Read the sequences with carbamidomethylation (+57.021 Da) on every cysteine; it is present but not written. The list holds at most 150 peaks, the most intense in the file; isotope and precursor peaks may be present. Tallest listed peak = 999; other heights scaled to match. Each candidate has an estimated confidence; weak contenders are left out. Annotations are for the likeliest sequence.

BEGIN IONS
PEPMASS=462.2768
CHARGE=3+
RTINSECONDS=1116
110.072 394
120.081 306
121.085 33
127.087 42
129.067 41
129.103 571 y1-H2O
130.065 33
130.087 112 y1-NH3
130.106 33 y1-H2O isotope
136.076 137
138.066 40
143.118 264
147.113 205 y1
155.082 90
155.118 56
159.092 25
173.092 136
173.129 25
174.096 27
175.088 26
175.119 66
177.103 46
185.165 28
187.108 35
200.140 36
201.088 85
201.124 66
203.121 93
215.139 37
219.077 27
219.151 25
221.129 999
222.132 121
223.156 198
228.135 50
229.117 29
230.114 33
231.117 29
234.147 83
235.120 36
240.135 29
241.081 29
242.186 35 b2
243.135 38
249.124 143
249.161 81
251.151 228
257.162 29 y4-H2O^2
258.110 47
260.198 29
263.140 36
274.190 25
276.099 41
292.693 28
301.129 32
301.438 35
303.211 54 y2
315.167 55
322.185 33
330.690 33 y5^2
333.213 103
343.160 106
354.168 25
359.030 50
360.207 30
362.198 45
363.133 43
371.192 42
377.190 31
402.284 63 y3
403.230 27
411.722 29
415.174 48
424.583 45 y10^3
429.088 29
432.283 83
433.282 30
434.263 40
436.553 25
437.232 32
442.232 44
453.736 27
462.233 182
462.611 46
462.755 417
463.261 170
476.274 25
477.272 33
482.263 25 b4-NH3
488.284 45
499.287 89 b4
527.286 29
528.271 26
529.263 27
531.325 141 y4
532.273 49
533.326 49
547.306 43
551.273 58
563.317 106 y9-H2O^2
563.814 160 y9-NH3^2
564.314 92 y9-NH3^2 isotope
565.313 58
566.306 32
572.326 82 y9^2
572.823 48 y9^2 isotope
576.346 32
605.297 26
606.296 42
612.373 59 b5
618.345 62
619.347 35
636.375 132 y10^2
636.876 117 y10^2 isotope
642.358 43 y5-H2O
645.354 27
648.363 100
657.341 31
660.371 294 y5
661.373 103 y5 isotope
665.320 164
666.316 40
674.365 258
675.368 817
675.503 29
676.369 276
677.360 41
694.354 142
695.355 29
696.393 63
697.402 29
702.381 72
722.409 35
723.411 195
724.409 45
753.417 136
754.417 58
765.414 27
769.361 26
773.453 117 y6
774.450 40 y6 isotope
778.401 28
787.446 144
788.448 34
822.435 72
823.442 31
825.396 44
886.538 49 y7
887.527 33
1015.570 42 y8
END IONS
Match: IKQELLEEVRK
ID confidence: 99%
Lower-ranked matches: none close
Modifications: none; Formula: C61H109N17O19; Error: +0.0 ppm; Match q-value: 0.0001; Protein match: Vasodilator-stimulated phosphoprotein (vaspb, Q1LVK6); Residues: 412-422; Precursor neutral mass: 1383.809 Da
Apparently also in the isolation window: HLWNNIK (2+, m/z 462.76): b2 251.151, y2 260.198, b3 437.232, y4 488.284, b4 551.273, b5 665.320, y5 674.365, b6 778.401, y6 787.446

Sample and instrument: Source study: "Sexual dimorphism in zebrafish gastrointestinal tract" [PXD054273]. Biological source: Danio rerio. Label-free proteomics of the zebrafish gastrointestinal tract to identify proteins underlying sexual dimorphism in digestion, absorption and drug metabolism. Recorded for this sample: material: gastrointestinal tract. The proteins were cleaved with trypsin. Run on Q Exactive HF, fragmented with HCD.